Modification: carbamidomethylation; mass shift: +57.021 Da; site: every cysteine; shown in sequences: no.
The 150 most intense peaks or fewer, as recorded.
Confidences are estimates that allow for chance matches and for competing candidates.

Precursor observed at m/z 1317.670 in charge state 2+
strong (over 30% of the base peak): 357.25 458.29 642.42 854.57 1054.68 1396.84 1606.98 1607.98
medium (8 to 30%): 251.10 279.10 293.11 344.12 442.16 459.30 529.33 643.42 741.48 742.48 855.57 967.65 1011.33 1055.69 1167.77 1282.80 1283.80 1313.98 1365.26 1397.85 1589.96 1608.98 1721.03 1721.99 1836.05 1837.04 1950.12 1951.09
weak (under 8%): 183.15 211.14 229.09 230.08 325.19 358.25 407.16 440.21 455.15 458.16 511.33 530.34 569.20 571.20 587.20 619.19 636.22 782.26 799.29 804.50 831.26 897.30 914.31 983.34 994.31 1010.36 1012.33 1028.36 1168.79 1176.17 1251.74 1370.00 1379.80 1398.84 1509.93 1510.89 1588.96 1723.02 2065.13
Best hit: DYYENNDNPINDISILVLATPIK (firm)
Molecular formula: C118H184N28O40 | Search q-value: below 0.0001 | Measured neutral mass: 2633.325 Da | Order not shown by the fragments: D1-Y2, P21-K23
Annotation: [(183.15, "internal PI-CO"), (211.14, "internal PI"), (229.09, "internal NN"), (230.08, "internal ND"), (251.10, "a2"), (279.10, "b2"), (293.11, "internal YE"), (325.19, "internal NPI"), (344.12, "internal NND"), (357.25, "y3"), (358.25, "y3 iso1"), (407.16, "internal YEN"), (440.21, "internal DNPI"), (442.16, "b3"), (458.16, "internal NNDN"), (458.29, "y4"), (459.30, "y4 iso1"), (511.33, "y5-H2O"), (529.33, "y5"), (530.34, "y5 iso1"), (571.20, "b4"), (642.42, "y6"), (643.42, "y6 iso1"), (741.48, "y7"), (742.48, "y7 iso1"), (782.26, "b6-NH3"), (799.29, "b6"), (854.57, "y8"), (855.57, "y8 iso1"), (897.30, "b7-NH3"), (914.31, "b7"), (967.65, "y9"), (1011.33, "b8-NH3"), (1028.36, "b8"), (1054.68, "y10"), (1055.69, "y10 iso1"), (1167.77, "y11"), (1282.80, "y12"), (1283.80, "y12 iso1"), (1379.80, "y13-NH3"), (1396.84, "y13"), (1397.85, "y13 iso1"), (1398.84, "y13 iso2"), (1509.93, "y14"), (1588.96, "y15-H2O"), (1589.96, "y15-NH3"), (1606.98, "y15"), (1607.98, "y15 iso1"), (1608.98, "y15 iso2"), (1721.03, "y16"), (1836.05, "y17"), (1837.04, "y17 iso1")]

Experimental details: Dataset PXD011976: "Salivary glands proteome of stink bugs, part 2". In terms of species, the sample is from Nezara viridula. Conditions of this sample: material: salivary glands; sex and stage: mature female; extract: soluble protein extract, trypsin digest. The digestion used trypsin. Acquisition was done on Q Exactive Plus.